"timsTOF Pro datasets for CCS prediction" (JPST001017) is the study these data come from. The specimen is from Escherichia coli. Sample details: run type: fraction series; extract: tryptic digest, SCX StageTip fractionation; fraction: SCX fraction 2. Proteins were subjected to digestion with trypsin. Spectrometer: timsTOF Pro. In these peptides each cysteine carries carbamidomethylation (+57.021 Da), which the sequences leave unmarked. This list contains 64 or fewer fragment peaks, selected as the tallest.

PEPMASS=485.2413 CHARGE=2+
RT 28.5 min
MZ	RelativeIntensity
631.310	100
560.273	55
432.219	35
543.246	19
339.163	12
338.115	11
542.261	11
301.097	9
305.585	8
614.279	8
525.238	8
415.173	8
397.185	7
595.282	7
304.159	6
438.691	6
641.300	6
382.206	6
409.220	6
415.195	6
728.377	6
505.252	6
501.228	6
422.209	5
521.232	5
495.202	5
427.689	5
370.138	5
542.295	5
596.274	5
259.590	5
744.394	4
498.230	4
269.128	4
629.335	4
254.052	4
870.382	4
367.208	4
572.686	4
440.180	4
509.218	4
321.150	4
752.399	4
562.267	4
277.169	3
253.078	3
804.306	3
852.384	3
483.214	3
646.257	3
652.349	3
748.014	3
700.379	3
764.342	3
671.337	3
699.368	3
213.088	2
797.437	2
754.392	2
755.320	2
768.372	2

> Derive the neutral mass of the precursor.
Using (m/z − 1.00728) × 2, the mass is 968.468 Da.

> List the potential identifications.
{"[Gln->pyro-Glu]-QNLAQQER": 0.99}

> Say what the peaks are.
| m/z | ion |
|---|---|
| 631.310 | y5 |
| 560.273 | y4 |
| 432.219 | y3 |
| 543.246 | y4-NH3 |
| 339.163 | b3 |
| 542.261 | y4-H2O |
| 614.279 | y5-NH3 |
| 304.159 | y2 |
| 521.232 | b5-NH3 |
| 744.394 | y6 |
| 321.150 | b3-H2O |